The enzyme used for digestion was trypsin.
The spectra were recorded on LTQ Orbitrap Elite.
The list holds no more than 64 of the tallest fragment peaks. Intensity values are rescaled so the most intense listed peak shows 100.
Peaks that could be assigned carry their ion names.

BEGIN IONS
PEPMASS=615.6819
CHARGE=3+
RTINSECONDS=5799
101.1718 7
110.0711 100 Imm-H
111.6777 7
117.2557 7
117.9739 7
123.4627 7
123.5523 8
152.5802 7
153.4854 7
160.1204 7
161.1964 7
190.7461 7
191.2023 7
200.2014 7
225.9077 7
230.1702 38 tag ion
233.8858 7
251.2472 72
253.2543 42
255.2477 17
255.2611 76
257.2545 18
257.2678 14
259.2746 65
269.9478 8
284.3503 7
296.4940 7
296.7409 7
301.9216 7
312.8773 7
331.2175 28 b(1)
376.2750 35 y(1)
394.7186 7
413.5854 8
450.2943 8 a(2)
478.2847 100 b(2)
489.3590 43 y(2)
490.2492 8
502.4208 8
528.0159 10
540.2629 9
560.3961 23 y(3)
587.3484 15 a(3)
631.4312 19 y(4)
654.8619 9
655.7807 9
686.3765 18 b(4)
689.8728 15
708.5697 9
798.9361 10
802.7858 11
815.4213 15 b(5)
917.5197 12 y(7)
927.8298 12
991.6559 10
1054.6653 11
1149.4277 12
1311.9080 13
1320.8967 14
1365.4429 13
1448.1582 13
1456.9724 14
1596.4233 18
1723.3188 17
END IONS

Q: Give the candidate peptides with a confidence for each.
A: (tmt)-TFHAELGNDAALK(tmt)
P(correct): 99%

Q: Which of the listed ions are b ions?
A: b1, b2, b4 and b5.

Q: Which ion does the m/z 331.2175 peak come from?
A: For m/z 331.2175, the assignment is b(1): the first residue (T), charge 1+.

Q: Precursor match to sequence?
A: By calculation the m/z is 615.6805, which means an error of +2.2 ppm.